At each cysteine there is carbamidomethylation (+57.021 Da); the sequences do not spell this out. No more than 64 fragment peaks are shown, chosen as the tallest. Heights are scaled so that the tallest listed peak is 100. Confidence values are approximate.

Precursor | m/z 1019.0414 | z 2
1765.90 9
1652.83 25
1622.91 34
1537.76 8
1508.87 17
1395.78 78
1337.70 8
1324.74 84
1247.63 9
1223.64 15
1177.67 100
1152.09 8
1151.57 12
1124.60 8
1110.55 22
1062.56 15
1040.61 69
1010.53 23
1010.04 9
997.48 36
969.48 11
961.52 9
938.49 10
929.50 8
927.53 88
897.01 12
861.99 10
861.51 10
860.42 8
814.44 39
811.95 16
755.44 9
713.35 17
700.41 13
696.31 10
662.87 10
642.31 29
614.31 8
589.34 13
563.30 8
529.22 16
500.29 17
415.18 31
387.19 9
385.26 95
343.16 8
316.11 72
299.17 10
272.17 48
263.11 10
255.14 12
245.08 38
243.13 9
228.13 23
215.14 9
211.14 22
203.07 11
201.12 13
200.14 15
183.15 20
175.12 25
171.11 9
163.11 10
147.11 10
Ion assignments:
171.11: int. AV
175.12: y1
183.15: int. IP-CO
200.14: int. NL-CO
201.12: int. TV
211.14: int. IP
228.13: int. NL
245.08: b2
255.14: y2-NH3
272.17: y2
299.17: int. NLA
316.11: b3
385.26: y3
415.18: b4
500.29: y4
529.22: b5
589.34: y10++
642.31: b6
662.87: y11++
696.31: b7-NH3
700.41: y6
713.35: b7
811.95: y14++
814.44: y7
860.42: b8
897.01: y16++
927.53: y8
961.52: y17++
969.48: a9
997.48: b9
1010.04: precursor-H2O++
1010.53: precursor-NH3++
1040.61: y9
1110.55: b10
1177.67: y10
1223.64: b11
1324.74: y11
1337.70: b12
1395.78: y12
1508.87: y13
1622.91: y14
1652.83: b15
1765.90: b16
Candidate: DEAVNLAFHILNTVDIPR - 99%
Modified residues: none | Share of listed intensity explained: 86% | Cleavages seen: 16 of 17 | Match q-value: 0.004 | Specificity: one end was not made by the enzyme | Stretches of unproven order: T13-V14

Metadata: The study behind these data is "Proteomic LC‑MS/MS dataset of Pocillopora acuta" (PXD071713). organism=Pocillopora acuta. Sample details: material: whole larvae (pool of 10); time: stage 4 settler. Enzyme: trypsin. Spectra were acquired by HCD fragmentation; the instrument was Q Exactive HF.